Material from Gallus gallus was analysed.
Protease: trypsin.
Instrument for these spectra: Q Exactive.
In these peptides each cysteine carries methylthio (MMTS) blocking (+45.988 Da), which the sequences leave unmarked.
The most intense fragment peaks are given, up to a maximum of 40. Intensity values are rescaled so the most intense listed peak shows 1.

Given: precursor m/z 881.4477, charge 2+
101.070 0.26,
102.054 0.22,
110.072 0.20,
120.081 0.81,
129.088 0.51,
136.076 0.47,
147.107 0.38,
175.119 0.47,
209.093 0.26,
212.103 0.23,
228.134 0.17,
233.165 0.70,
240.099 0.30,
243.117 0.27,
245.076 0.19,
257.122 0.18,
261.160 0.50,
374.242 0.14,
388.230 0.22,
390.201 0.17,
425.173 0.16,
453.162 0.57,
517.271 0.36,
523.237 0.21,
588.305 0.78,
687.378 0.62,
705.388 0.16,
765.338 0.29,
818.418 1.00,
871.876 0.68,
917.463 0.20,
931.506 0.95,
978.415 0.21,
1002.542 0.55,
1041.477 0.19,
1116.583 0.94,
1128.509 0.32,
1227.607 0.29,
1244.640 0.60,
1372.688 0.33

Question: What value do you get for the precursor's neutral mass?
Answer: 1760.881 Da, where the mass equals 2 times (m/z − 1.00728).

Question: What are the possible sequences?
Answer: FLEQQNALMVAEVNR (99%)

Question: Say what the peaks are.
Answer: immonium Q at 101.070; immonium E at 102.054; immonium F at 120.081; y1+ at 175.119; a2+ at 233.165; internal-QQ at 257.122; b2+ at 261.160; y3+ at 388.230; b3+ at 390.201; y4+ at 517.271; y5+ at 588.305; y6+ at 687.378; y7+ at 818.418; y8+ at 931.506; y9+ at 1002.542; y10+ at 1116.583; b11-H2O+ at 1227.607; y11+ at 1244.640; y12+ at 1372.688

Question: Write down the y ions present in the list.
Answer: y1, y3, y4, y5, y6, y7, y8, y9, y10, y11 and y12.

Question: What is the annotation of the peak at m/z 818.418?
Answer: m/z 818.418: y7+, the last 7 residues (MVAEVNR), charge 1+.

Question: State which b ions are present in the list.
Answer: b2 and b3.

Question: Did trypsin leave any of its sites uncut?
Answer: Zero missed sites.